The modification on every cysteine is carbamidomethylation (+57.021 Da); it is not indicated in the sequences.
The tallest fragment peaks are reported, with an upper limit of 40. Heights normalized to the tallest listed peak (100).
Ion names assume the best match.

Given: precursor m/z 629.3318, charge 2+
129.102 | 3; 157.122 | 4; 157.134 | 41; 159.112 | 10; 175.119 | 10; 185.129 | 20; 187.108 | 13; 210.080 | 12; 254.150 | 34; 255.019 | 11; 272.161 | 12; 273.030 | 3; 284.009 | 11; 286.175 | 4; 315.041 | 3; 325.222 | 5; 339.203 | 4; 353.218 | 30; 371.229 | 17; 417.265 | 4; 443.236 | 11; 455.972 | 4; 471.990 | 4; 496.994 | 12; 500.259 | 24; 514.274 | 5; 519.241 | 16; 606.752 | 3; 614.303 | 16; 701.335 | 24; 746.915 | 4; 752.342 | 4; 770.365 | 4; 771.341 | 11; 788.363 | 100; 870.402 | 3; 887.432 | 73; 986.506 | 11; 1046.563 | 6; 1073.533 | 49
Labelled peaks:
| m/z | ion |
|---|---|
| 175.119 | y1 |
| 443.236 | y4 |
| 500.259 | y5 |
| 614.303 | y6 |
| 701.335 | y7 |
| 788.363 | y8 |
| 887.432 | y9 |
| 986.506 | y10 |
| 1073.533 | y11 |
| 185.129 | b2 |
| 272.161 | b3 |
| 371.229 | b4 |
| 771.341 | y8-NH3 |
| 870.402 | y9-NH3 |
| 254.150 | b3-H2O |
| 353.218 | b4-H2O |
| 157.134 | a2 |
| 159.112 | internal SV-CO |
| 187.108 | internal SV |
| 286.175 | internal SVV |
Match: AISVVSSNGPGNR (prob. 99%)
Modifications: none | Elemental formula: C51H88N18O19 | Monoisotopic mass: 1256.6473 Da | Intensity explained: 81% | Cleavages seen: 9 of 12 | Protein match: E3 ubiquitin-protein ligase UBR5 (UBR5, O95071) | Taxon: Homo sapiens | Neutral mass: 1256.649 Da | Order taken from the database: A1-I2, P10-N12

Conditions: Material from Homo sapiens was analysed. Spectra were acquired by HCD fragmentation.